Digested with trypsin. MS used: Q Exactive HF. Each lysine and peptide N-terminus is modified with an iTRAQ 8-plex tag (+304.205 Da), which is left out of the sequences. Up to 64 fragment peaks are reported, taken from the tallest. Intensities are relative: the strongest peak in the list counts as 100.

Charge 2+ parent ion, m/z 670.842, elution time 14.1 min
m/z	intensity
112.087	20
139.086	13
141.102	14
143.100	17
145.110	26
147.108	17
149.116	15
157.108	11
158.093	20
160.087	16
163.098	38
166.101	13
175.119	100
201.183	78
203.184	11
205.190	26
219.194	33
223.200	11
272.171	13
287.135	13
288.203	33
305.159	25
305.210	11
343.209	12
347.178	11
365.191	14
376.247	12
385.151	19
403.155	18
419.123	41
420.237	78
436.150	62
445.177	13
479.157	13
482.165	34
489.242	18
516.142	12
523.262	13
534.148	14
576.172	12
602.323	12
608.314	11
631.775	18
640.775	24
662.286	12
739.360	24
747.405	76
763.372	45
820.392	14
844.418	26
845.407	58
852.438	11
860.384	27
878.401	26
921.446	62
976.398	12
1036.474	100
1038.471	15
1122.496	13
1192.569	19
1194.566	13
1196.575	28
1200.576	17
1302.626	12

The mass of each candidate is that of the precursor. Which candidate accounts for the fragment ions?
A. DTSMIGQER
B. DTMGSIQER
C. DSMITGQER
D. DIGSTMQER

A
Compare the matched b and y ions: 9 for A, 4 for B, 5 for C and 3 for D.

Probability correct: 99%
Ions assigned:
y1	175.119
b1	420.237
y8	921.446
b4	739.360
y1-NH3	158.093
Imm-R-NH3	112.087
y4	489.242
y7	820.392
y2-NH3	287.135
y5	602.323
y1-H2O	157.108
b5	852.438
tag ion	305.210
b3	608.314